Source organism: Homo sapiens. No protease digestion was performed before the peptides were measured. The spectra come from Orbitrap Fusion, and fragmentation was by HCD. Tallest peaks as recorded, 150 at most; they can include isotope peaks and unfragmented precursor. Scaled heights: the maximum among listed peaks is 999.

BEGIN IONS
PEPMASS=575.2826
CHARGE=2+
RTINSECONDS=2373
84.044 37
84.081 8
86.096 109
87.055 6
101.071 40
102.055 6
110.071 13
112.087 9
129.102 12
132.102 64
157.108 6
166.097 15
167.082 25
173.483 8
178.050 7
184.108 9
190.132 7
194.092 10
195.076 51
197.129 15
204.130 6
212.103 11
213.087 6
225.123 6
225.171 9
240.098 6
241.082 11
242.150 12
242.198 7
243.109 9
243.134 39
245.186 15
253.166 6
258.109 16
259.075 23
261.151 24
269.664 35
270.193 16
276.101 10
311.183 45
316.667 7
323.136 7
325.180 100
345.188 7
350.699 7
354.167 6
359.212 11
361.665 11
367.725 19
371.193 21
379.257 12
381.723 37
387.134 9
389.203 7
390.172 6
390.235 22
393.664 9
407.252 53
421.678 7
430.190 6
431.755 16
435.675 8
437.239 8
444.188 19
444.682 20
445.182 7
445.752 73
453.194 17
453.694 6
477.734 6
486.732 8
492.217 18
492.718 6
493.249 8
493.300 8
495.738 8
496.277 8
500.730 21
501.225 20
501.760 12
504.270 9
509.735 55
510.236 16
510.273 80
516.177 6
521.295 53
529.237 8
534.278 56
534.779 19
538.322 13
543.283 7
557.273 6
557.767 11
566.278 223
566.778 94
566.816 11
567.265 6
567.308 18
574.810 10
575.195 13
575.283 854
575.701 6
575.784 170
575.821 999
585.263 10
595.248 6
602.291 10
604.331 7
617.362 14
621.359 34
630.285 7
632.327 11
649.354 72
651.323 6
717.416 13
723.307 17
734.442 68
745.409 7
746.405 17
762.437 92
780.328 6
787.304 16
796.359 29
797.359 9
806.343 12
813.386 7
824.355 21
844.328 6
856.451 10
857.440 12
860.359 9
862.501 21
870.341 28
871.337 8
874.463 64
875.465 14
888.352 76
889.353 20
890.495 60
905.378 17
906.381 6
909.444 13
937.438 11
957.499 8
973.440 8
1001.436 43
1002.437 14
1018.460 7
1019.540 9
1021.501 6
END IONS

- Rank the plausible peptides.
  QM(ox)QERDTLL, near certain

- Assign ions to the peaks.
  imm(E-18): 84.044
imm(L/I): 86.096
a1: 101.071
imm(E): 102.055
imm(R-17): 112.087
y1: 132.102
b2-64: 212.103
y2: 245.186
b2-17: 259.075
b2: 276.101
b3-17: 387.134
b6-18(2+): 393.664
b7-18(2+): 444.188
b7-17(2+): 444.682
b7-17(2+) 13C: 445.182
b7(2+): 453.194
b7(2+) 13C: 453.694
b8-18(2+): 500.730
b8-17(2+): 501.225
b8(2+): 509.735
b8(2+) 13C: 510.236
b4-17: 516.177
QERD internal: 529.237
prec-64(2+): 543.283
prec-18(2+): 566.278
prec-18(2+) 13C: 566.778
prec(2+): 575.283
prec(2+) 13C: 575.784
y5: 617.362
y6: 746.405
b6-17: 787.304
y7-18: 856.451
y7-17: 857.440
y7: 874.463
y7 13C: 875.465
b7-17: 888.352
b7-17 13C: 889.353
b7: 905.378
b7 13C: 906.381
y8-64: 957.499
b8-17: 1001.436
b8-17 13C: 1002.437
b8: 1018.460
y8: 1021.501

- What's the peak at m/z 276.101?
  mz=276.101; ion=b2; description=the first 2 residues (QM), charge 1+